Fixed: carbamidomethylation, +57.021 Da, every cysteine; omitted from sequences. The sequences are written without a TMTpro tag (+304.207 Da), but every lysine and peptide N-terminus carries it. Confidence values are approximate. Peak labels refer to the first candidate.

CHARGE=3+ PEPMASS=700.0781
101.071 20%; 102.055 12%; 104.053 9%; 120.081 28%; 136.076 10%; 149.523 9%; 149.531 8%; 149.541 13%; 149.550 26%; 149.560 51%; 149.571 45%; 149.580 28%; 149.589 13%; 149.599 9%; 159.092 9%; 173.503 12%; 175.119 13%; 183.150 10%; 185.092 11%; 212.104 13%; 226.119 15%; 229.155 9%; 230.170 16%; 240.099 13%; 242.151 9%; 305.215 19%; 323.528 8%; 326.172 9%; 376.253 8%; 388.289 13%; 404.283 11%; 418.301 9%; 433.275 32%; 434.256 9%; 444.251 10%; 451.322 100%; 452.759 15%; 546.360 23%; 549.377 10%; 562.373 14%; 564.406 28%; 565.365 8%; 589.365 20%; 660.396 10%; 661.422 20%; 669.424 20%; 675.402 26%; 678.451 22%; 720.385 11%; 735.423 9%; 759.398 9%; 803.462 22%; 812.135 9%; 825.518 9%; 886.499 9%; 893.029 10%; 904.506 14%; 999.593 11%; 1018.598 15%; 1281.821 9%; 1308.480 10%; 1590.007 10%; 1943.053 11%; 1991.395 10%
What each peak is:
* 451.322 = y1+
* 564.406 = y2+
* 678.451 = y3+
* 825.518 = y4+
* 433.275 = b1+
* 546.360 = b2+
* 675.402 = b3+
* 803.462 = b4+
* 904.506 = b5+
* 661.422 = y3-NH3+
* 886.499 = b5-H2O+
* 999.593 = b6-H2O+
* 101.071 = Q immonium
* 102.055 = E immonium
* 120.081 = F immonium
* 305.215 = whole tag
Putative peptide: QLEQTLQQFNIK (almost certain)
Modified residues: only the fixed ones | Chemical formula: C82[13C]14H158N20[15N]4O27 | Monoisotopic mass: 2097.2079 Da | Mass error: +2.2 ppm | Intensity explained: 38% | Bond coverage: 9 of 11 | Organism: Mus musculus | Measured neutral mass: 2097.212 Da | Residues the ladder does not order: L6-Q8

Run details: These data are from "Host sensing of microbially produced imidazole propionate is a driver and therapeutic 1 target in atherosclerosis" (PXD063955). Organism(s): Mus musculus. The proteins were cleaved with trypsin. Fragmentation: HCD; instrument: Orbitrap Fusion.